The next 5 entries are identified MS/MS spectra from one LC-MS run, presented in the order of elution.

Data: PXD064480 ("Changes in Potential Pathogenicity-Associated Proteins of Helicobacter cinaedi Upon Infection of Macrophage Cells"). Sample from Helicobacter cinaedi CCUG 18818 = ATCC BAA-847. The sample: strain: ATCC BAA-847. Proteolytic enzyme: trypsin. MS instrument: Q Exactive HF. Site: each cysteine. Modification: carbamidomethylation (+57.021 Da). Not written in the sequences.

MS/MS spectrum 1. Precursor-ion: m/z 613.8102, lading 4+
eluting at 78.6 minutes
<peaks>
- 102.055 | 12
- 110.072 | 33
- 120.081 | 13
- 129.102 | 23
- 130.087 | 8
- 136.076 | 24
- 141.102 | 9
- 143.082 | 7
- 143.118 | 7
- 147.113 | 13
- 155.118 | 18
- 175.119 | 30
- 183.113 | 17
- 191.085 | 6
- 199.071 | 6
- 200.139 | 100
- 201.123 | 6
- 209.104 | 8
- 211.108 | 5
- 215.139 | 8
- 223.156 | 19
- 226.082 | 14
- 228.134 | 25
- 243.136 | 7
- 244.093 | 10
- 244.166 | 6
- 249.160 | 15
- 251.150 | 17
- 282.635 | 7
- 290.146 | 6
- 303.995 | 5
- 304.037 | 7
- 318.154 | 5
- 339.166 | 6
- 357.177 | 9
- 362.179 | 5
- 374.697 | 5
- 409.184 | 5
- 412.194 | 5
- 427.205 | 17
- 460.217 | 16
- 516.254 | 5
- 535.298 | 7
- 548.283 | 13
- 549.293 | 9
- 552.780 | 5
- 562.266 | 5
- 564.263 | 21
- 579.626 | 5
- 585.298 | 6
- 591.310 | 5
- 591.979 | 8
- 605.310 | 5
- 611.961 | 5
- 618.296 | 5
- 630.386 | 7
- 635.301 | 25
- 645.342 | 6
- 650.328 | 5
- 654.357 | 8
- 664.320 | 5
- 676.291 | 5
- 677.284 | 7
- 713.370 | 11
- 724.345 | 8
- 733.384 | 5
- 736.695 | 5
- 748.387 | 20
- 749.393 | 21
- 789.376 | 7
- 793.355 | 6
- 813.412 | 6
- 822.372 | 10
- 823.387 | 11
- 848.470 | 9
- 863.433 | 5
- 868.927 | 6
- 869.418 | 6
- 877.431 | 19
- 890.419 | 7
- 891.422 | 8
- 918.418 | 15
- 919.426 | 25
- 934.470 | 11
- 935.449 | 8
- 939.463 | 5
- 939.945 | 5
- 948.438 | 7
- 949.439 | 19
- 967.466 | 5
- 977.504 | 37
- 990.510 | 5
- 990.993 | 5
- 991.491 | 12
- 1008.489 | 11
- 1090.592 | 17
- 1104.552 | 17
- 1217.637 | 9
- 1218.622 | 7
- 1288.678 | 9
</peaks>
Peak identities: 175.119 is y1, 290.146 is y2, 427.205 is y3, 564.263 is y4, 282.635 is y4²⁺, 635.301 is y5, 318.154 is y5²⁺, 748.387 is y6, 374.697 is y6²⁺, 877.431 is y7, 990.510 is y8, 1104.552 is y9, 552.780 is y9²⁺, 1217.637 is y10, 1288.678 is y11, 713.370 is y12²⁺, 813.412 is y14²⁺, 585.298 is y15³⁺, 934.470 is y16²⁺, 228.134 is b2, 357.177 is b3, 868.927 is y15-NH3²⁺, 211.108 is b2-NH3, 339.166 is b3-H2O, 200.139 is a2, 409.184 is EAHA internal, 102.055 is imm(E), 110.072 is imm(H), 749.393 is y6 13C
ID: NIENLNQEAHAINLEIAHHDR at M+1 98%
Monoisotopic mass: 2450.2051 Da
Backbone bonds with an ion: 17 of 20
Residues the ladder does not order: N1-I2, N4-L5, E8-A9

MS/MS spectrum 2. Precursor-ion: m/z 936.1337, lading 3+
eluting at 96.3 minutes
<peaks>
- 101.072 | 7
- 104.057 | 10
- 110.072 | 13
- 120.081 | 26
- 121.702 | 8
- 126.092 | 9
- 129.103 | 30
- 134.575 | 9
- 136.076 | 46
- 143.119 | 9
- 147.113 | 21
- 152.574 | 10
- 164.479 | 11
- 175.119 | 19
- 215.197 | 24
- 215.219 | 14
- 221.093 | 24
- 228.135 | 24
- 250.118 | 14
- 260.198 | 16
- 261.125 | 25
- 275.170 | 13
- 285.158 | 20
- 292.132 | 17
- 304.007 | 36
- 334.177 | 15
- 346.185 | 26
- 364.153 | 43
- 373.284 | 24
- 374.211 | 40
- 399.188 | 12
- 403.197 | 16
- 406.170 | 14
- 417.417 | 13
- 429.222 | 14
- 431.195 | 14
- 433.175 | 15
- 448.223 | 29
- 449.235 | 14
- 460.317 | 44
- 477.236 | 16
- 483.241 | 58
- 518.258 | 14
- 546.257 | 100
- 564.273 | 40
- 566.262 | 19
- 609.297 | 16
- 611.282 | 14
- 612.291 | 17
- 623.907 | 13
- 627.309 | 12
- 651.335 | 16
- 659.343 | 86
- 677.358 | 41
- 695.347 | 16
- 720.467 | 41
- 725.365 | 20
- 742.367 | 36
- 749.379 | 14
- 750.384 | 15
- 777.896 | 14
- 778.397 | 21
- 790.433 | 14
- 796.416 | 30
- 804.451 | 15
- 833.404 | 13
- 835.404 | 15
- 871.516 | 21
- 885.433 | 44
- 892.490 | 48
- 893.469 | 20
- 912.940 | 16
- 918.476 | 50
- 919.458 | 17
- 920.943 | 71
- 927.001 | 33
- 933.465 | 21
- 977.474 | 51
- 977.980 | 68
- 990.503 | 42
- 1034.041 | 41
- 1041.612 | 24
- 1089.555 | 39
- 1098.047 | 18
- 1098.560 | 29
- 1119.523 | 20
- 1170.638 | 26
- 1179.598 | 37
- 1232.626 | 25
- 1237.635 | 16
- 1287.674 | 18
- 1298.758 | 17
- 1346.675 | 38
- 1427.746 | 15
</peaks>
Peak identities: 175.119 is y1, 346.185 is y3, 483.241 is y4, 612.291 is y5, 725.365 is y6, 796.416 is y7, 933.465 is y8, 990.503 is y9, 1119.523 is y10, 1232.626 is y11, 1346.675 is y12, 742.367 is y13²⁺, 885.433 is y16²⁺, 920.943 is y17²⁺, 977.474 is y18²⁺, 1034.041 is y19²⁺, 1098.047 is y20²⁺, 1179.598 is y21²⁺, 221.093 is b2, 334.177 is b3, 448.223 is b4, 611.282 is b5, 778.397 is y7-H2O, 833.404 is y15-NH3²⁺, 1089.555 is y20-NH3²⁺, 431.195 is b4-NH3, 835.404 is b7-NH3, 285.158 is GLN internal, 406.170 is NYQ internal, 101.072 is imm(Q), 110.072 is imm(H), 136.076 is imm(Y), 977.980 is y18²⁺ 13C
ID: YGLNYQLIASQAHNLEGHALEHGNR at M+1 99%
Monoisotopic mass: 2804.3743 Da
Backbone bonds with an ion: 20 of 24
Residues the ladder does not order: Y1-G2, S10-A12, G23-N24

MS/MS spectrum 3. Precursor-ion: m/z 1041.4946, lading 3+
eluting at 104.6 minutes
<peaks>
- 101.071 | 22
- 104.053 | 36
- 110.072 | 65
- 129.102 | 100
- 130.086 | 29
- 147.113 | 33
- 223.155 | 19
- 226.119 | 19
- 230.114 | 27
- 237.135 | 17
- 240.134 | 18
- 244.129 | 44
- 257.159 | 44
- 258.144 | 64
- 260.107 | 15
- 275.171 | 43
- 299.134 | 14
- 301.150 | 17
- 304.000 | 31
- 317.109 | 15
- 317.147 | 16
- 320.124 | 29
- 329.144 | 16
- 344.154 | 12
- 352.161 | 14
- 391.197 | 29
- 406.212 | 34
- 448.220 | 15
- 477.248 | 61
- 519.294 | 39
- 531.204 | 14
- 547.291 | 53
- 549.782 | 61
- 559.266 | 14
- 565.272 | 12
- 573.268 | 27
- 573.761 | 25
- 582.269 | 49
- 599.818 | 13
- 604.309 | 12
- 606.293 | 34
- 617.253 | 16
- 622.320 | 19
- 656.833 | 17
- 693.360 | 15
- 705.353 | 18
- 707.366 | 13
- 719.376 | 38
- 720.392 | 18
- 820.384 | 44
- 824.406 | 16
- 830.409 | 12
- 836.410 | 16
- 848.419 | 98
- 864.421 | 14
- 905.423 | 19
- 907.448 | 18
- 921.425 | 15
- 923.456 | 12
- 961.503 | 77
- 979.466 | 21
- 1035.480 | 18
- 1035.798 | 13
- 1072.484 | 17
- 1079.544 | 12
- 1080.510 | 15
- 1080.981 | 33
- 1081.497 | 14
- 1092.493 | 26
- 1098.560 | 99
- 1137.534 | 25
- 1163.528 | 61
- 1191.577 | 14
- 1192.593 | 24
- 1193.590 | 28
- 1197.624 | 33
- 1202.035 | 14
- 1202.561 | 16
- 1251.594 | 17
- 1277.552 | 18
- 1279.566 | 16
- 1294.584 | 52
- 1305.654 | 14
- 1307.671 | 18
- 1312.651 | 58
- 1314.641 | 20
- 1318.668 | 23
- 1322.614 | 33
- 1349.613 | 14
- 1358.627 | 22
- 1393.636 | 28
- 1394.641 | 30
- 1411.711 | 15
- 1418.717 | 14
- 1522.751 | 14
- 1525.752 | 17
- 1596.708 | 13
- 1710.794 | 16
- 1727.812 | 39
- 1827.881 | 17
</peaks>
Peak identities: 147.113 is y1, 275.171 is y2, 406.212 is y3, 477.248 is y4, 606.293 is y5, 719.376 is y6, 848.419 is y7, 961.503 is y8, 1098.560 is y9, 549.782 is y9²⁺, 1197.624 is y10, 1312.651 is y11, 656.833 is y11²⁺, 1411.711 is y12, 1525.752 is y13, 1727.812 is y15, 864.421 is y15²⁺, 979.466 is y17²⁺, 244.129 is b2, 391.197 is b3, 448.220 is b4, 547.291 is b5, 604.309 is b6, 705.353 is b7, 820.384 is b8, 921.425 is b9, 1092.493 is b11, 1163.528 is b12, 582.269 is b12²⁺, 1294.584 is b13, 1393.636 is b14, 1322.614 is b25²⁺, 129.102 is y1-H2O, 130.086 is y1-NH3, 257.159 is y2-H2O, 258.144 is y2-NH3, 830.409 is y7-H2O, 1710.794 is y15-NH3, 905.423 is y16-NH3²⁺, 226.119 is b2-H2O, 573.268 is b12-H2O²⁺, 573.761 is b12-NH3²⁺, 1277.552 is b13-NH3, 1349.613 is b26-NH3²⁺, 519.294 is a5, 237.135 is VH internal, 260.107 is MQ internal, 317.109 is SDN internal, 320.124 is DFG internal, 329.144 is DNV internal, 344.154 is TGNA internal, 352.161 is DVH internal, 101.071 is imm(Q), 104.053 is imm(M), 110.072 is imm(H), 1394.641 is b14 13C
ID: KDFGVGTDTGNAMVSDNVDVHIELEAMQK at M+2 99%
Monoisotopic mass: 3119.4540 Da
Backbone bonds with an ion: 25 of 28
Residues the ladder does not order: K1-D2, G10-N11, S15-D16

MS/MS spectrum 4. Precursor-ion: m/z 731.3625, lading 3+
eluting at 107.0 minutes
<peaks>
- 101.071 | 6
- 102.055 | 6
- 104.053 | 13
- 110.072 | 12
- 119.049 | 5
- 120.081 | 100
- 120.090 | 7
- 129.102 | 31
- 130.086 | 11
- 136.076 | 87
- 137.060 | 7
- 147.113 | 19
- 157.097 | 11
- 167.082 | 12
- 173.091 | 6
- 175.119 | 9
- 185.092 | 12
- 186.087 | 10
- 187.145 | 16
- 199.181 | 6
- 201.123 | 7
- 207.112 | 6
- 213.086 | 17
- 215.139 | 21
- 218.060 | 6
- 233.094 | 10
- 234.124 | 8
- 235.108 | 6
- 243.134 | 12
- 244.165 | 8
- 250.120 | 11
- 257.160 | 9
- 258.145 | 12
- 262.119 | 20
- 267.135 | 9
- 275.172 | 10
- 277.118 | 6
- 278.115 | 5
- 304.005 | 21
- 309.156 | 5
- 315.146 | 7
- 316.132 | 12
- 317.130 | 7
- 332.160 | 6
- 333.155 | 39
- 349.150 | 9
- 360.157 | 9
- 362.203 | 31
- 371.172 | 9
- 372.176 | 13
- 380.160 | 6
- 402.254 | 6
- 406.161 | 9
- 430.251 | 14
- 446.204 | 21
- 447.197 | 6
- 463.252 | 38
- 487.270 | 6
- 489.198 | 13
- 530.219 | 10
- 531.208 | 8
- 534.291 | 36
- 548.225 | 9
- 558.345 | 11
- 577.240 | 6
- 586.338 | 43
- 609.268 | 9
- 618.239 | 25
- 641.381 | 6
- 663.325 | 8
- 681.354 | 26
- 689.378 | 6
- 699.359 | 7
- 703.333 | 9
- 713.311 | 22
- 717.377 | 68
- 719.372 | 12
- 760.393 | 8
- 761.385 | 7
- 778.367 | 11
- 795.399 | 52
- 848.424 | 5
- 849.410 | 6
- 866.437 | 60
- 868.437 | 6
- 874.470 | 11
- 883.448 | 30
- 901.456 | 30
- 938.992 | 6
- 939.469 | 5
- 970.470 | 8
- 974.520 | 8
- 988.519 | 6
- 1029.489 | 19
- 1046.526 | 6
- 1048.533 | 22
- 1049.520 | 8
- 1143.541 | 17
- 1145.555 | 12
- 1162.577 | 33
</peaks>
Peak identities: 147.113 is y1, 275.172 is y2, 362.203 is y3, 463.252 is y4, 534.291 is y5, 681.354 is y6, 795.399 is y7, 866.437 is y8, 1029.489 is y9, 1143.541 is y10, 430.251 is b4, 487.270 is b5, 586.338 is b6, 717.377 is b7, 901.456 is b9, 1048.533 is b10, 1162.577 is b11, 663.325 is b12²⁺, 129.102 is y1-H2O, 130.086 is y1-NH3, 257.160 is y2-H2O, 258.145 is y2-NH3, 173.091 is y3-NH3²⁺, 778.367 is y7-NH3, 848.424 is y8-H2O, 849.410 is y8-NH3, 207.112 is b4-NH3²⁺, 883.448 is b9-H2O, 1145.555 is b11-NH3, 402.254 is a4, 558.345 is a6, 157.097 is GV internal, 167.082 is PS-H2O internal, 185.092 is PS internal, 186.087 is AN internal, 234.124 is FN-CO internal, 235.108 is SF internal, 250.120 is NY-CO internal, 262.119 is FN internal, 278.115 is NY internal, 316.132 is MPS internal, 332.160 is PSF internal, 333.155 is ANF internal, 349.150 is SFN internal, 446.204 is PSFN internal, 609.268 is PSFNY internal, 101.071 is imm(Q), 104.053 is imm(M), 120.081 is imm(F), 136.076 is imm(Y)
ID: KGMIGVMPSFNYANFATSQK at M+1 99%
Monoisotopic mass: 2190.0602 Da
Backbone bonds with an ion: 15 of 19
Residues the ladder does not order: K1-I4, P8-S9

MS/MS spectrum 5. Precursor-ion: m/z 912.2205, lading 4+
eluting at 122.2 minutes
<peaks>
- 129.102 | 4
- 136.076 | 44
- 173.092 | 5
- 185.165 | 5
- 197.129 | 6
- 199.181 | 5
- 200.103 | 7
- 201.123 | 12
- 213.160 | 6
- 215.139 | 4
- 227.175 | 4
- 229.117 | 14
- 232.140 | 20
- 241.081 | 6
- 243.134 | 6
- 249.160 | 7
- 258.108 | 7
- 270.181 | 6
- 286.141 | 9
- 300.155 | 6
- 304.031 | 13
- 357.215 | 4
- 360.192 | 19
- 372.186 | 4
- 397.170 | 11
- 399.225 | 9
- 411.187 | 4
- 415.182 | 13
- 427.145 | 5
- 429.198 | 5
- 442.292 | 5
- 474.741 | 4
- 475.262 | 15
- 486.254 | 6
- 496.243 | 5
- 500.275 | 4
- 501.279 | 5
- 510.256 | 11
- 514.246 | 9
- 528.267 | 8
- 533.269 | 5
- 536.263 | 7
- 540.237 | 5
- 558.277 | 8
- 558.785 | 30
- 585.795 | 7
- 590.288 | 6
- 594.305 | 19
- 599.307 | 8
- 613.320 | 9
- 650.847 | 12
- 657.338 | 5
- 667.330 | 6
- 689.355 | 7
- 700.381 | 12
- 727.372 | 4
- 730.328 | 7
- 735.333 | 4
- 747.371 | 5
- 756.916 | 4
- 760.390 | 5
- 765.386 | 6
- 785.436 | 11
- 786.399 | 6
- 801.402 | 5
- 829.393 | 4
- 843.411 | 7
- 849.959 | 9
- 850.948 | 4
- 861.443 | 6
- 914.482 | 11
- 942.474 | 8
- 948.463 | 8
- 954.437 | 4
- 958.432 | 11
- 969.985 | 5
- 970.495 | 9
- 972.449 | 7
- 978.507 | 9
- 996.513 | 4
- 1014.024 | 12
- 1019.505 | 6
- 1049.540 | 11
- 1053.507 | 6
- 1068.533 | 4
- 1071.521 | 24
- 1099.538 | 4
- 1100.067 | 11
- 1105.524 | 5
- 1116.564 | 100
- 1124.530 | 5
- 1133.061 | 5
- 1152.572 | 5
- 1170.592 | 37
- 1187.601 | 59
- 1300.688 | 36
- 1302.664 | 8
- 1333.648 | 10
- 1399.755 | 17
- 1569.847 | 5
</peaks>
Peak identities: 232.140 is y2, 475.262 is y4, 590.288 is y5, 689.355 is y6, 760.390 is y7, 861.443 is y8, 948.463 is y9, 474.741 is y9²⁺, 1019.505 is y10, 510.256 is y10²⁺, 1116.564 is y11, 558.785 is y11²⁺, 1187.601 is y12, 594.305 is y12²⁺, 1300.688 is y13, 650.847 is y13²⁺, 1399.755 is y14, 700.381 is y14²⁺, 756.916 is y15²⁺, 1569.847 is y16, 785.436 is y16²⁺, 849.959 is y17²⁺, 914.482 is y18²⁺, 978.507 is y19²⁺, 1014.024 is y20²⁺, 1049.540 is y21²⁺, 1100.067 is y22²⁺, 229.117 is b2, 514.246 is b5, 613.320 is b6, 829.393 is b8, 958.432 is b9, 1071.521 is b10, 1170.592 is b11, 1333.648 is b12, 372.186 is y7-NH3²⁺, 1099.538 is y11-NH3, 585.795 is y12-NH3²⁺, 969.985 is y19-NH3²⁺, 496.243 is b5-H2O, 1053.507 is b10-H2O, 1152.572 is b11-H2O, 201.123 is a2, 486.254 is a5, 801.402 is a8, 173.092 is TA internal, 185.165 is IV-CO internal, 197.129 is LT-H2O internal, 200.103 is AQ internal, 213.160 is IV internal, 215.139 is LT internal, 243.134 is EI internal, 258.108 is QE internal, 270.181 is GIV internal, 286.141 is N[Deamidated]GI internal, 300.155 is EGL internal, 357.215 is LTAA internal, 399.225 is EGLV internal, 415.182 is EN[Deamidated]GI internal, 429.198 is EEGL internal, 136.076 is imm(Y), 970.495 is y19-NH3²⁺ 13C
ID: VEN[Deamidated]GIVTDEIVYLTAAQEEGLVIAPASTAVDKDGR at M+1 90%
Monoisotopic mass: 3643.8469 Da
Backbone bonds with an ion: 28 of 34
Residues the ladder does not order: V1-E2, N3-I5, T7-D8, K32-D33, G34-R35